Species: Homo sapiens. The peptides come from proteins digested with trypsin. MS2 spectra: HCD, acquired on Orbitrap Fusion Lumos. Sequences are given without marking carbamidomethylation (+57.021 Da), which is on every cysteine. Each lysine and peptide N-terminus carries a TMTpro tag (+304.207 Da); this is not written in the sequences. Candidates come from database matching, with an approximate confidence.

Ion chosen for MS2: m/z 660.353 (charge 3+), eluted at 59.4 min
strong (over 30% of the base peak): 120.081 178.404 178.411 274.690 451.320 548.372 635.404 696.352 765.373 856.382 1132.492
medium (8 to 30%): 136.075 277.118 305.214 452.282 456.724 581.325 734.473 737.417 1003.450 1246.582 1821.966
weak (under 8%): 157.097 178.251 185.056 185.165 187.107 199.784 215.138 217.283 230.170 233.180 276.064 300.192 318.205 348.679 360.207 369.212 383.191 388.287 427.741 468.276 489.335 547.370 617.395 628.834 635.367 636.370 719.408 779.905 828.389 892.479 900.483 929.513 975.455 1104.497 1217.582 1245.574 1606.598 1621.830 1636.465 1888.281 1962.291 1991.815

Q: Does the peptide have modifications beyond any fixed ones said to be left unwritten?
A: No modification to report.

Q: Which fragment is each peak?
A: y1 (451.320), y2 (548.372), y2(2+) (274.690), y3 (635.404), y3(2+) (318.205), y4 (734.473), b1 (452.282), b2 (581.325), b3 (696.352), b4 (856.382), b5 (1003.450), b6 (1132.492), b7 (1245.574), y3-18 (617.395), a4 (828.389), a5 (975.455), a6 (1104.497), a7 (1217.582), VS internal (187.107), DC internal (276.064), FE internal (277.118), IVS internal (300.192), Imm-F (120.081), intact tag (305.214)

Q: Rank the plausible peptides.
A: FEDCFEIVSPK (99%)

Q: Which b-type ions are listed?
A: b1, b2, b3, b4, b5, b6 and b7.